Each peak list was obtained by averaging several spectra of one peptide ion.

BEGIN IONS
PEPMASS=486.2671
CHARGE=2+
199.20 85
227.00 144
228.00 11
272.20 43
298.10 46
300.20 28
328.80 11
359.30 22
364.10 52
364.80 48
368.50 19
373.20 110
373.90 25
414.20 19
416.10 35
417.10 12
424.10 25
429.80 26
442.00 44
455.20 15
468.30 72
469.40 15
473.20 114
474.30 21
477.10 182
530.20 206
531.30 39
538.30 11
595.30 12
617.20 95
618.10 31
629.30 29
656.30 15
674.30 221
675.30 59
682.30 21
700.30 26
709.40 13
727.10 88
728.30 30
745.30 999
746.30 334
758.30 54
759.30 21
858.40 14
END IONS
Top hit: LIAGSGGGSPR [confident]
Modifications: none
Intensity explained: 82%
Bonds covered: 8 of 10
Source protein: 3-oxoacyl-[acyl-carrier-protein] synthase 1 (fabB, P0A953)
Protein positions: 101-111
Residues the ladder does not order: G8-S9, P10-R11
Labelled peaks: 199.20: a2 | 227.00: b2 | 272.20: y2 | 298.10: b3 | 373.20: y9++ | 416.10: y4 | 417.10: y4 13C | 424.10: b5-H2O | 429.80: y10++ | 455.20: y5-H2O | 473.20: y5 | 474.30: y5 13C | 477.10: prec-H2O++ | 530.20: y6 | 531.30: y6 13C | 617.20: y7 | 618.10: y7 13C | 674.30: y8 | 675.30: y8 13C | 682.30: b9-H2O | 700.30: b9 | 745.30: y9 | 746.30: y9 13C

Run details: The origin of the sample is Escherichia coli. Peptides were fragmented with CID. Expect fragment mass errors of up to 0.5 m/z.